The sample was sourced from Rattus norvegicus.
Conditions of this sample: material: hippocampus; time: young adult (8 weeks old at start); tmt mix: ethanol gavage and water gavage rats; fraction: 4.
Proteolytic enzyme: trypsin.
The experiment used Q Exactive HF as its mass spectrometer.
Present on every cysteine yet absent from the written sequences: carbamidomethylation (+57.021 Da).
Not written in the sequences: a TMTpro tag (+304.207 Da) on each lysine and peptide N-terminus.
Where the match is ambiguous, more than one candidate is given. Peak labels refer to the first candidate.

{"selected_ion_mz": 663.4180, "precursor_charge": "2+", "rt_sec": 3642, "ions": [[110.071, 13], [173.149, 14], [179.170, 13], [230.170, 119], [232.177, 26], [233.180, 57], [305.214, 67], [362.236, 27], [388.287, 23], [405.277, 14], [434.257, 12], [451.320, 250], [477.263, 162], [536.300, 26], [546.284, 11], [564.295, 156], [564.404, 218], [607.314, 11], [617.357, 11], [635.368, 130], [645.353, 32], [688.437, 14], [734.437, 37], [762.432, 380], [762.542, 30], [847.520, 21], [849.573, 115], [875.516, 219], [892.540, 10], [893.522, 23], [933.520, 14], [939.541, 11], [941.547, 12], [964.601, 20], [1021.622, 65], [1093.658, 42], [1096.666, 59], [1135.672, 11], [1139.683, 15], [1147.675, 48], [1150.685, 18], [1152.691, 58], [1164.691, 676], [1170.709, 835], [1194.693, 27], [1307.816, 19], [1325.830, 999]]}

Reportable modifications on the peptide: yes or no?
Nope.

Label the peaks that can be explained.
451.320 y1 | 564.404 y2 | 762.542 y4 | 849.573 y5 | 964.601 y6 | 362.236 b1 | 477.263 b2 | 564.295 b3 | 762.432 b5 | 875.516 b6 | 546.284 b3-H2O | 645.353 b4-H2O | 536.300 a3 | 734.437 a5 | 847.520 a6 | 1325.830 p | 305.214 whole tag

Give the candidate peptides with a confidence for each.
  GDSVVLK (0.98)

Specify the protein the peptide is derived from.
Immunoglobulin superfamily member 8 (Igsf8, A0A8I6ANQ3), residues 155 to 161; it is shared, with other genes numbering 1.

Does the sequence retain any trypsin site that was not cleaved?
The peptide contains none.

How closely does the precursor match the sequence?
Theoretical m/z = 663.4178, thus error = +0.2 ppm.